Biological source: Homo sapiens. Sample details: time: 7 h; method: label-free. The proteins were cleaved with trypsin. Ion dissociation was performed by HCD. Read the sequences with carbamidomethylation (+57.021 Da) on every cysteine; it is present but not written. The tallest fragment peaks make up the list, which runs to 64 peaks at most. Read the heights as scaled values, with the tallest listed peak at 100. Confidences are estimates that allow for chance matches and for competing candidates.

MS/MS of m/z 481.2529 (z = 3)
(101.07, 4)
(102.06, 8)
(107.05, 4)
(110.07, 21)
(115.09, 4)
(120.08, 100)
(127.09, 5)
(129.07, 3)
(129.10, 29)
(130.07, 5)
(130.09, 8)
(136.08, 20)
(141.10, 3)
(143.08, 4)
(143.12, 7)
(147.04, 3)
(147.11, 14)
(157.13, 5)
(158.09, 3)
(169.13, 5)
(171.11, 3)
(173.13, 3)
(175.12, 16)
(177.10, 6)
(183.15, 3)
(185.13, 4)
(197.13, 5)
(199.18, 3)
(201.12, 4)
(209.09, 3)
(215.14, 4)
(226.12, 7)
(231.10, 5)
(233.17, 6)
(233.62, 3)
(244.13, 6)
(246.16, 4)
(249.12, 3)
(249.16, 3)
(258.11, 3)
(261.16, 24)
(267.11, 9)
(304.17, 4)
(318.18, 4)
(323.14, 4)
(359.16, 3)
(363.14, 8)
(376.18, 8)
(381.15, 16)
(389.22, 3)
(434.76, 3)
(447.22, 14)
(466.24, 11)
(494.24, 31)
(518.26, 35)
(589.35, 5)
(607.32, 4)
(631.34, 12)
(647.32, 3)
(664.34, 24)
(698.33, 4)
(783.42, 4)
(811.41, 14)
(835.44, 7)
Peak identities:
  102.06 E immonium
  110.07 H immonium
  115.09 internal AA-CO
  120.08 F immonium
  129.10 y(1)-H2O
  130.09 y(1)-NH3
  143.08 internal AA
  143.12 internal LG-CO
  147.11 y(1)
  157.13 internal IA-CO
  171.11 internal LG
  185.13 internal IA
  244.13 y(2)-NH3
  258.11 internal AAD
  261.16 y(2)
  267.11 b(2)
  304.17 b(5)²⁺
  318.18 internal LGF
  363.14 b(3)-H2O
  376.18 y(3)
  381.15 b(3)
  389.22 internal GFIA
  447.22 y(4)
  466.24 a(4)
  494.24 b(4)
  518.26 y(5)
  607.32 b(5)
  631.34 y(6)
  647.32 b(6)-NH3
  664.34 b(6)
  783.42 a(7)
  811.41 b(7)
  835.44 y(8)
Best hit: HENILGFIAADNK [near certain, 99%]
Modified residues: none
Formula: C64H100N18O20
Theoretical neutral mass: 1440.7361 Da
Explained intensity: 75%
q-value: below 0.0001
Order taken from the database: H1-E2